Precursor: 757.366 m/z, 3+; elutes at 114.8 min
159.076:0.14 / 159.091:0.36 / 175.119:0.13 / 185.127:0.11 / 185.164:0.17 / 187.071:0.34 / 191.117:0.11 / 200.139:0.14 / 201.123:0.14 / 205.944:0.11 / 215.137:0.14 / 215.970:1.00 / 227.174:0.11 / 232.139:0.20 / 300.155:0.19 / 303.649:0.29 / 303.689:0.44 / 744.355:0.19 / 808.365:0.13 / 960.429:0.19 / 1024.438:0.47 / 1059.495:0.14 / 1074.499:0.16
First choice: GELVSC[+57.0215]FLIQVTDDM[+15.9949]NSIGR
How sure: highly likely, 90%
PTMs: carbamidomethylation on C6 and oxidation on M15 | Molecular formula: C95H156N26O34S2 | Calculated monoisotopic mass: 2269.0719 Da | Explained intensity: 30% | Backbone bonds with an ion: 6 of 19 | Order taken from the database: G1-E2, V4-V11, T12-D13, D14-I18
Annotation:
mz,ion
159.076,a2
175.119,y1
187.071,b2
232.139,y2
300.155,b3
808.365,y7
1024.438,y9

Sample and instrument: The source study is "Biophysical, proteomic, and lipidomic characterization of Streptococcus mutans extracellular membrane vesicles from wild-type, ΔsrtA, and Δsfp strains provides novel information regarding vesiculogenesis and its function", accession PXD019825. The sample under study is from Streptococcus mutans serotype C. Sample details: material: cytoplasmic membrane; medium: Terleckyj defined medium; genotype: wild type. The digesting enzyme was trypsin. Mass spectrometer: Q Exactive HF.